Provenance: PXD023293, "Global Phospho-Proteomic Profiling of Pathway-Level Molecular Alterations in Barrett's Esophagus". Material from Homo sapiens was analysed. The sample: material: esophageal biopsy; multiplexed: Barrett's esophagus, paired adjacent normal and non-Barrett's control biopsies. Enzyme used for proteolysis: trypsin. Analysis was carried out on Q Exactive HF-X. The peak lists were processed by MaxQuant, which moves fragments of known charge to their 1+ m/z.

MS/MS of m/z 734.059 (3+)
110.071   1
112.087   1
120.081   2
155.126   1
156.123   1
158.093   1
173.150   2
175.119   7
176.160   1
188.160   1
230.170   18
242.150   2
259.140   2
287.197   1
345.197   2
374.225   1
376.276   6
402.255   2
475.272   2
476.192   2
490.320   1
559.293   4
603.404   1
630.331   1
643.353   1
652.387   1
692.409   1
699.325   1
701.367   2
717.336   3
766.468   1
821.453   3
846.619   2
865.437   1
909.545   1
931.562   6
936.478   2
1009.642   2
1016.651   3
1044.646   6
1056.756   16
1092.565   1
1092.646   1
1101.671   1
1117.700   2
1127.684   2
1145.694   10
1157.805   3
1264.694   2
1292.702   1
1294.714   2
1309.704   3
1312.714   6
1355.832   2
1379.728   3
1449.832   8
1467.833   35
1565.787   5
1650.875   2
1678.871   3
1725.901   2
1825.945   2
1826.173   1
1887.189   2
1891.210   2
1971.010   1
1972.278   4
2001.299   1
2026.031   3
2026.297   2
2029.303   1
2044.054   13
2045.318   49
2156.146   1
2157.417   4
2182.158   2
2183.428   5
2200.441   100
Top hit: (tmt)-GSTPYK(tmt)GDDEGIFISR (strong, 90%)
Modified residues: a TMT 6/10/11-plex tag on the N-terminus and a TMT 6/10/11-plex tag on K6; Backbone bonds with an ion: 10 of 15; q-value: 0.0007; Protein match: Protein scribble homolog (SCRIB, Q14160); Residues: 747-762; Protein's organism: Homo sapiens; Precursor neutral mass: 2199.155 Da
Matched peaks:
175.119	y1
692.409	y6
821.453	y7
936.478	y8
1725.901	y13
374.225	b2
475.272	b3
1092.646	b6
1264.694	b8
1379.728	b9
1565.787	b11
1678.871	b12
1825.945	b13
158.093	y1-NH3
1650.875	a12
112.087	imm(R-NH3)
120.081	imm(F)
230.170	intact tag